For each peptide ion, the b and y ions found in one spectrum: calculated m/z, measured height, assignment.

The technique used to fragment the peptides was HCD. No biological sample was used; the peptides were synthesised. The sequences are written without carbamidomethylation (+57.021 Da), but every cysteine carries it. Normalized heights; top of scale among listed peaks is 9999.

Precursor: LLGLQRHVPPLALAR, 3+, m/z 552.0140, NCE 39
175.119|3720 (y1)
227.175|1133 (b2)
246.156|370 (y2)
284.197|784 (b3)
320.711|3708 (y6^2)
359.240|557 (y3)
369.237|5063 (y7^2)
409.753|1098 (b7^2)
430.277|3069 (y4)
459.288|445 (b8^2)
543.361|2768 (y5)
565.351|391 (y10^2)
629.381|593 (y11^2)
640.414|8476 (y6)
681.441|3073 (b6)
685.923|232 (y12^2)
714.433|6733 (y13^2)
737.467|9999 (y7)
770.975|2341 (y14^2)
818.500|4155 (b7)
836.535|565 (y8)
917.568|1472 (b8)
973.594|657 (y9)

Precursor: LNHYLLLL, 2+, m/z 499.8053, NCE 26
132.102|4606 (y1)
228.134|34 (b2)
245.186|3637 (y2)
321.174|213 (b5^2)
358.270|100 (y3)
365.193|491 (b3)
377.716|861 (b6^2)
434.258|346 (b7^2)
528.257|1109 (b4)
641.341|4013 (b5)
754.425|9999 (b6)
771.476|25 (y6)
867.509|2998 (b7)
885.519|48 (y7)

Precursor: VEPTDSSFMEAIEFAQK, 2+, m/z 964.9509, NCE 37
147.113|3996 (y1)
229.118|2990 (b2)
275.171|4672 (y2)
346.208|3088 (y3)
493.277|9999 (y4)
622.320|8266 (y5)
735.404|1893 (y6)
806.441|2795 (y7)
935.483|1846 (y8)
1066.524|2178 (y9)
1213.592|1103 (y10)
1300.624|862 (y11)
1502.683|672 (y13)
1603.731|687 (y14)

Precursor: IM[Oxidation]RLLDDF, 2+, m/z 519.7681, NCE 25
166.086|6103 (y1)
261.127|601 (b2)
265.660|138 (b4^2)
281.113|4372 (y2)
322.202|552 (b5^2)
379.715|1983 (b6^2)
396.140|1343 (y3)
417.228|985 (b3)
437.229|9999 (b7^2)
463.226|112 (y7^2)
509.224|589 (y4)
530.312|1863 (b4)
622.308|319 (y5)
643.396|5190 (b5)
758.423|5029 (b6)
778.409|2593 (y6)
873.450|6948 (b7)
925.445|3340 (y7)

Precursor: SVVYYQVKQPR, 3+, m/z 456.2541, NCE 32
175.119|765 (y1)
187.108|6103 (b2)
272.172|3391 (y2)
286.176|537 (b3)
314.200|118 (y5^2)
378.230|1700 (y6^2)
400.230|3376 (y3)
459.761|9999 (y7^2)
528.325|8315 (y4)
541.293|8236 (y8^2)
590.827|6528 (y9^2)
627.394|9970 (y5)
755.452|9013 (y6)
918.516|8871 (y7)
1081.579|1188 (y8)

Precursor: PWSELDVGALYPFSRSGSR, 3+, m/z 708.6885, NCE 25
136.073|2068 (immonium Y)
175.119|480 (y1)
284.139|4565 (b2)
371.171|727 (b3)
528.765|389 (y9^2)
613.298|482 (b5)
649.336|1802 (y12^2)
649.338|1802 (y6)
698.870|2109 (y13^2)
756.384|1839 (y14^2)
796.406|499 (y7)
812.926|2002 (y15^2)
877.447|1616 (y16^2)
920.963|9999 (y17^2)
1014.003|1889 (y18^2)

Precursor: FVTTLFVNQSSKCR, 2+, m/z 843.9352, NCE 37
175.119|8036 (y1)
247.144|4648 (b2)
348.192|1900 (b3)
637.309|2328 (y5)
879.410|6274 (y7)
978.479|5849 (y8)
1125.547|9999 (y9)
1238.631|4050 (y10)
1440.726|2397 (y12)

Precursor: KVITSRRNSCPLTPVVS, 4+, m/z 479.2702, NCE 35
106.050|4653 (y1)
205.118|2248 (y2)
228.171|251 (b2)
401.552|809 (b10^3)
433.903|1165 (b11^3)
471.598|2995 (b12^3)
505.280|4470 (b13^3)
537.631|1535 (b14^3)
601.825|1125 (b10^2)
650.351|250 (b11^2)
706.893|3008 (b12^2)
757.417|9999 (b13^2)
805.943|396 (b14^2)
855.478|2832 (b15^2)

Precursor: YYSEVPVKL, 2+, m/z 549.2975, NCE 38
132.102|1152 (y1)
260.197|9999 (y2)
327.134|1396 (b2)
359.265|524 (y3)
414.166|387 (b3)
456.318|9555 (y4)
555.386|1825 (y5)
771.461|2710 (y7)
934.524|797 (y8)

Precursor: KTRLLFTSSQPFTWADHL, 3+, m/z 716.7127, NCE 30
132.102|319 (y1)
269.161|2534 (y2)
380.247|622 (b6^2)
384.188|1335 (y3)
386.251|315 (b3)
430.771|1094 (b7^2)
455.225|2402 (y4)
474.287|1670 (b8^2)
493.740|4531 (y8^2)
517.803|2058 (b9^2)
581.833|4096 (b10^2)
612.419|871 (b5)
630.359|460 (b11^2)
641.304|2505 (y5)
703.893|380 (b12^2)
742.352|3657 (y6)
759.488|1315 (b6)
860.535|762 (b7)
889.420|1609 (y7)
940.489|309 (b16^2)
986.473|9999 (y8)
1034.599|1284 (b9)
1162.658|2401 (b10)

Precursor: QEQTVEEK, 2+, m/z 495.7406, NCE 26
147.113|6547 (y1)
258.108|1816 (b2)
276.155|3955 (y2)
405.198|9999 (y3)
504.266|2534 (y4)
605.314|8774 (y5)
733.373|3515 (y6)

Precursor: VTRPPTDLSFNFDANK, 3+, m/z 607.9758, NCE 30
147.113|2961 (y1)
201.123|5649 (b2)
261.156|1943 (y2)
276.169|1096 (b5^2)
332.193|1490 (y3)
357.224|1627 (b3)
384.206|1511 (b7^2)
440.748|1225 (b8^2)
447.220|2163 (y4)
484.264|1770 (b9^2)
594.288|3230 (y5)
708.331|4934 (y6)
767.405|9999 (b7)
811.402|2151 (y14^2)
855.400|3332 (y7)
880.489|2905 (b8)
942.432|3750 (y8)
967.521|3152 (b9)

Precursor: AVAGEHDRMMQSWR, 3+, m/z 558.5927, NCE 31
171.113|1116 (b2)
175.119|337 (y1)
242.150|188 (b3)
299.171|29 (b4)
418.704|39 (b8^2)
448.230|107 (y3)
497.739|554 (y7^2)
555.253|282 (y8^2)
576.289|44 (y4)
623.782|925 (y9^2)
688.303|283 (y10^2)
707.329|100 (y5)
716.814|2492 (y11^2)
752.333|9999 (y12^2)
801.867|396 (y13^2)
838.370|45 (y6)
994.471|35 (y7)

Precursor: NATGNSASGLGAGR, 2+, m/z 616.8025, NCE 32
175.119|652 (y1)
186.087|3808 (b2)
232.140|997 (y2)
287.135|1095 (b3)
303.178|493 (y3)
344.156|417 (b4)
360.199|2661 (y4)
458.199|289 (b5)
473.283|763 (y5)
524.263|550 (y12^2)
530.305|2990 (y6)
545.231|250 (b6)
559.781|102 (y13^2)
617.337|9999 (y7)
688.374|3847 (y8)
775.406|4394 (y9)
889.449|2494 (y10)
930.428|317 (b11)
946.470|7797 (y11)
1047.518|5068 (y12)